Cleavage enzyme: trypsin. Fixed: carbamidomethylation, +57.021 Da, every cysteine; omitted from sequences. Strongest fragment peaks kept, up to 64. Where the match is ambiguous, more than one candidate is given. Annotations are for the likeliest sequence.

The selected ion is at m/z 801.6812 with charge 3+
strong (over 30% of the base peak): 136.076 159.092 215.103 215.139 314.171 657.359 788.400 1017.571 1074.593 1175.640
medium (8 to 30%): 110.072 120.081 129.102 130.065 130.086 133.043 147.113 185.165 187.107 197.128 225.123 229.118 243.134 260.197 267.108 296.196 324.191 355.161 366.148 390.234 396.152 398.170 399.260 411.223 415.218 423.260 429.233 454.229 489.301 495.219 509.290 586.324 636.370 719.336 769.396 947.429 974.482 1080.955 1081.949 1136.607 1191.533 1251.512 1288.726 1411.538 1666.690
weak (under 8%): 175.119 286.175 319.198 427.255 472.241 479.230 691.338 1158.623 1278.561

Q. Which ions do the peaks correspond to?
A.
110.072,imm(H)
129.102,y1-H2O
130.086,y1-NH3
133.043,imm(C(cam))
136.076,imm(Y)
147.113,y1
159.092,imm(W)
215.139,a2
225.123,b2-H2O
229.118,int VE
243.134,b2
260.197,y2
267.108,int EH
324.191,b3-H2O
366.148,int MAY
396.152,int EEH
398.170,int AYY
423.260,y3
479.230,y7-NH3++
495.219,int VEEH
586.324,y4
657.359,y5
719.336,b6-H2O
788.400,y6
947.429,b8-H2O
974.482,y7
1080.955,y17++
1191.533,y9
1251.512,b11-H2O
1278.561,y10
1411.538,b12-H2O
1666.690,y13

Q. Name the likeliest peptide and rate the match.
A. ELVEEHPMCSGCWMAYYIK (prob. 0.99)
Likely also present: VDVITGPGNIFVATAK (2+, m/z 801.45): b2 215.103, b3 314.171, y3 319.198, y4 390.234, b4 427.255, y5 489.301, y6 636.370, y10 1017.571, y11 1074.593, y12 1175.640, y13 1288.726